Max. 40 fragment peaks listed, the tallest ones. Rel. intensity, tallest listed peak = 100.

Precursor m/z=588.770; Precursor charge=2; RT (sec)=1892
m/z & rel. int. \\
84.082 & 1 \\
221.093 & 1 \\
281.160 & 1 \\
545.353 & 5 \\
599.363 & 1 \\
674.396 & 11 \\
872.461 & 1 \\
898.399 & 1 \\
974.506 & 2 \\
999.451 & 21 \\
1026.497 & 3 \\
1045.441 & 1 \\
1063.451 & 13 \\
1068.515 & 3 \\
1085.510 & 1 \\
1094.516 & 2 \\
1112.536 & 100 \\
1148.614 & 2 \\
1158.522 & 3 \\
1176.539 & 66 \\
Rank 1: [Gln->pyro-Glu]-QEM[Oxidation]DERRTI (prob. 0.90)
Mods: cyclisation to pyroglutamate on the N-terminus and oxidation on M3
Backbone bonds with an ion: 3 of 8
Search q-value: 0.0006
Precursor neutral mass: 1175.525 Da
Matched peaks: y4 = 545.353; y5 = 674.396; y7-CH4SO = 872.461; b8 = 1045.441; precursor = 1176.539

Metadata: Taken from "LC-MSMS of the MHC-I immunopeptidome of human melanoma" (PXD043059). The specimen is from Homo sapiens. The sample: extract: MHC class I immunoprecipitated peptides. Enzyme: none (no digestion step). The instrument in this experiment was orbitrap.